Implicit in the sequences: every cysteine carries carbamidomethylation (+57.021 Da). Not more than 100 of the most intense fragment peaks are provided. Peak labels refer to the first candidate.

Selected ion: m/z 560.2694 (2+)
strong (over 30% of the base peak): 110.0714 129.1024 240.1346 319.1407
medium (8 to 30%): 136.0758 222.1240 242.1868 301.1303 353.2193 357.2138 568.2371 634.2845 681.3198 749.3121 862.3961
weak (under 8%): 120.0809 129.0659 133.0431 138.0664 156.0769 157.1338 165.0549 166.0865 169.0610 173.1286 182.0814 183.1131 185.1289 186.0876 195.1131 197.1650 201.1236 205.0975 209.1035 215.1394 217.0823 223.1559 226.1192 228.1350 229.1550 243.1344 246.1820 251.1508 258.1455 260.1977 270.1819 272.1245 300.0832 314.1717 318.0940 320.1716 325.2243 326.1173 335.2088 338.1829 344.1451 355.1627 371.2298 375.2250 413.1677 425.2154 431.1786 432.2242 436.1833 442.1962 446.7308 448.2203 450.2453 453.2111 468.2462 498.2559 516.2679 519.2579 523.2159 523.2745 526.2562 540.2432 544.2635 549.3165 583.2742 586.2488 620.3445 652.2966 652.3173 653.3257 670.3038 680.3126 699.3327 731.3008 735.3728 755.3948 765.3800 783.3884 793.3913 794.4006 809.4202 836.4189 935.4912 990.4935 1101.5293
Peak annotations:
182.0814,y1 +Y
319.1407,y2 +H
432.2242,y3 +I
519.2579,y4 +S
634.2845,y5 +D
749.3121,y6 +D
862.3961,y7 +I
990.4935,y8 +K
258.1455,b2 +EK
371.2298,b3 +I
301.1303,y2-H2O
731.3008,y6-H2O
240.1346,b2-H2O
353.2193,b3-H2O
468.2462,b4-H2O
583.2742,b5-H2O
670.3038,b6-H2O
783.3884,b7-H2O
173.1286,internal-SI-CO
183.1131,internal-SI-H2O
201.1236,internal-SI
223.1559,internal-IH-CO
242.1868,internal-KI
251.1508,internal-IH
300.0832,internal-DDS-H2O
318.0940,internal-DDS
320.1716,internal-SIH-H2O
338.1829,internal-SIH
344.1451,internal-IDD
357.2138,internal-KID
431.1786,internal-IDDS
453.2111,internal-DSIH
110.0714,Imm-H
136.0758,Imm-Y
Proposed sequence: EKIDDSIHY (near certain, 99%)
Modifications: none | Theoretical neutral mass: 1118.5244 Da | Error: -0.1 ppm | Backbone bonds with an ion: 8 of 8 | Source protein: Endoplasmic reticulum lectin 1 (CELE_Y105E8A.2, Q9NF22) | Observed mass: 1118.524 Da | Residues the ladder does not order: none

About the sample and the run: Biological source: Caenorhabditis elegans. Experimental condition: strain: syp-4::ha(ie29); gfp::cosa-1(meIs8); genotype: HA-tagged SYP-4, GFP-tagged COSA-1; material: meiotic nuclei from germline; time: young adult (48 hours after L1); medium: peptone-enriched nematode growth medium with E. coli OP50; treatment: bait: anti-HA antibody (SYP-4::HA); extract: anti-HA immunoprecipitation, in-gel digestion. Digestion enzyme: chymotrypsin.